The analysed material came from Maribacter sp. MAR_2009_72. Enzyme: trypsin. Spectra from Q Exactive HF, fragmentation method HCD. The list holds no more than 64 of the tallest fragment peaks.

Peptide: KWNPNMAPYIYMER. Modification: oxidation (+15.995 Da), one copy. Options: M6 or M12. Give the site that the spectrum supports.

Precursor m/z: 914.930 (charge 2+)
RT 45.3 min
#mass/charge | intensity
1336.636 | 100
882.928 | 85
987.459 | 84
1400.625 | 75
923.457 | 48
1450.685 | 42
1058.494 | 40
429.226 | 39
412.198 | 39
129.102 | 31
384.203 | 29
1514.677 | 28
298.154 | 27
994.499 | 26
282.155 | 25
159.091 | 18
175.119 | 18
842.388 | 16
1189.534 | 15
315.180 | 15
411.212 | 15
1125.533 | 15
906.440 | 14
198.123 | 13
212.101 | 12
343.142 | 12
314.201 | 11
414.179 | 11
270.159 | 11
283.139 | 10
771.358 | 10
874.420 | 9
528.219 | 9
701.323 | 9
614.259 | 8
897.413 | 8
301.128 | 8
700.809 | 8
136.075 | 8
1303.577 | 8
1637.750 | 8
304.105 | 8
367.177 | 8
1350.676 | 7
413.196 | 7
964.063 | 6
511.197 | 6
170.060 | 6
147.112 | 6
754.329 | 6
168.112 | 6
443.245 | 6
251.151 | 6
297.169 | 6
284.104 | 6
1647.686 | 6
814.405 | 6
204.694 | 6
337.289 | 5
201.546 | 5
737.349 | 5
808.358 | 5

The site is M12, and the peptide is written KWNPNMAPYIYM(+15.99)ER. On the basis of b(7) at 842.388, y(7) at 987.459 and y(8) at 1058.494, the site that fits is M12, not M6.

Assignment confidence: 0.99
What each peak is:
y(1)	175.119
y(4)	614.259
y(7)	987.459
y(8)	1058.494
y(9)	1189.534
y(10)	1303.577
y(11)	1400.625
y(12)	1514.677
b(2)	315.180
b(3)	429.226
b(6)	771.358
b(7)	842.388
y(7)-CH4SO	923.457
y(8)-CH4SO	994.499
y(9)-CH4SO	1125.533
y(11)-CH4SO	1336.636
b(2)-H2O	297.169
b(2)-NH3	298.154
b(3)-H2O	411.212
b(3)-NH3	412.198
b(6)-NH3	754.329
a(7)	814.405
precursor-CH4SO 2+	882.928
int. NP	212.101
int. WN	301.128
int. PNM	343.142
int. PNMA	414.179
imm Y	136.075
imm W	159.091